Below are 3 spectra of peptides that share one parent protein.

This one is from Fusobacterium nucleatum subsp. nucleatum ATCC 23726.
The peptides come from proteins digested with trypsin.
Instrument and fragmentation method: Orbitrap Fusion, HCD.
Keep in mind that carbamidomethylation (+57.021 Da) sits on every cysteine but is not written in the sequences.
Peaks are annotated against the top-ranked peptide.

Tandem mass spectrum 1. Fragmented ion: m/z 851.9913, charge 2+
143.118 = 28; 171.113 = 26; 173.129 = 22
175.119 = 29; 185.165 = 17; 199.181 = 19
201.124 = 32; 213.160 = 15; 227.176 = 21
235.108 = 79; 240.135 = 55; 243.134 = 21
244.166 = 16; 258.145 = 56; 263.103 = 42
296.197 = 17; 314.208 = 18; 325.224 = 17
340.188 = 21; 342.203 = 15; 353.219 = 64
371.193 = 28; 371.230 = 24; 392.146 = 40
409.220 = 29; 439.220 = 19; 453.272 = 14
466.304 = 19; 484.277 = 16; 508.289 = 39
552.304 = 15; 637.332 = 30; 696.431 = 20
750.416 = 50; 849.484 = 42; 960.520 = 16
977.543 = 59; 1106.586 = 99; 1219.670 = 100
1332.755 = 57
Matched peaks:
175.119,y1
409.220,y3
508.289,y4
637.332,y5
750.416,y6
849.484,y7
977.543,y8
1106.586,y9
1219.670,y10
1332.755,y11
171.113,b2
258.145,b3
371.230,b4
960.520,y8-NH3
240.135,b3-H2O
353.219,b4-H2O
466.304,b5-H2O
143.118,a2
173.129,internal-IS-CO
185.165,internal-VI-CO
199.181,internal-IL-CO
201.124,internal-IS
213.160,internal-VI
227.176,internal-IL
235.108,internal-YA
243.134,internal-LE
296.197,internal-ISI-H2O
314.208,internal-ISI
342.203,internal-VIE
371.193,internal-LEQ
484.277,internal-LLEQ
Putative peptide: GISILLEQVIEVYAR
Probability: 99%
Lower-ranked matches: n/a

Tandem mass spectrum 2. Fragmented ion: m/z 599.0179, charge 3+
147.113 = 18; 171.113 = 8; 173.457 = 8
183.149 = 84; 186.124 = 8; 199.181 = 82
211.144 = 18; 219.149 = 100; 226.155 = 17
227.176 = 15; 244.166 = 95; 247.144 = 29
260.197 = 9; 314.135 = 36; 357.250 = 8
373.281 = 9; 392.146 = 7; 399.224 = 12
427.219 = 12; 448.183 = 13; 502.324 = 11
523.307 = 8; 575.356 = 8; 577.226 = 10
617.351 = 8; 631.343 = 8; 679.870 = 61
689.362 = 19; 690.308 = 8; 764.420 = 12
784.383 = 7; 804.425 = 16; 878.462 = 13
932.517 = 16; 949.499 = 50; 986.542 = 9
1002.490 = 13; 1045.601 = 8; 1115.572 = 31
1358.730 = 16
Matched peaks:
147.113,y1
244.166,y2
357.250,y3
575.356,y5
804.425,y7
932.517,y8
1045.601,y9
523.307,y9++
631.343,y11++
1358.730,y12
679.870,y12++
227.176,b2
226.155,y2-H2O
199.181,a2
314.135,internal-PTD
427.219,internal-IPTD
448.183,internal-NDFA
Putative peptide: IIPIPTDIKNDFALPK
Probability: 99%
Lower-ranked matches: n/a
Likely interfering peptide: FVANFDELLK (2+), giving b2 247.144, y2 260.197, y3 373.281, y4 502.324, y5 617.351, y6 764.420, y7 878.462, y8 949.499

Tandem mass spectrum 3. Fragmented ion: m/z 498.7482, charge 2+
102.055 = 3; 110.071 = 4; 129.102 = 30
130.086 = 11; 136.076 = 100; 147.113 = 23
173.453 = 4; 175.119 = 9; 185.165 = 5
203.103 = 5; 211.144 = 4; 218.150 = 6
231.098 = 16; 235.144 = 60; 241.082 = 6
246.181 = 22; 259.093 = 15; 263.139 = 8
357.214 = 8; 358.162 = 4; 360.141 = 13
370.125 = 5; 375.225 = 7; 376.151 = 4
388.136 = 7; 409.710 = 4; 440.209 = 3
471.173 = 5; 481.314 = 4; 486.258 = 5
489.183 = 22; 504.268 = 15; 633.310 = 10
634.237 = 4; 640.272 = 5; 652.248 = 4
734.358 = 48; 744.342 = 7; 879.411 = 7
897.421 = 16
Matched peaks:
147.113,y1
246.181,y2
375.225,y3
504.268,y4
633.310,y5
734.358,y6
897.421,y7
263.139,b2
129.102,y1-H2O
130.086,y1-NH3
357.214,y3-H2O
486.258,y4-H2O
879.411,y7-H2O
440.209,y7-H2O++
235.144,a2
203.103,internal-TE-CO
231.098,internal-TE
241.082,internal-EE-H2O
259.093,internal-EE
358.162,internal-EEV
360.141,internal-TEE
370.125,internal-EEE-H2O
388.136,internal-EEE
489.183,internal-TEEE
102.055,imm. E
136.076,imm. Y
Putative peptide: VYTEEEVK
Probability: 99%
Lower-ranked matches: n/a

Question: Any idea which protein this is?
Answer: Aminotransferase (aspC, D5RCE4).

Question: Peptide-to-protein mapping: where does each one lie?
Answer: GISILLEQVIEVYAR (67-81), IIPIPTDIKNDFALPK (136-151), VYTEEEVK (178-185).

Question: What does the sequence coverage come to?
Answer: Coverage by residue: 39 of 396 (10%).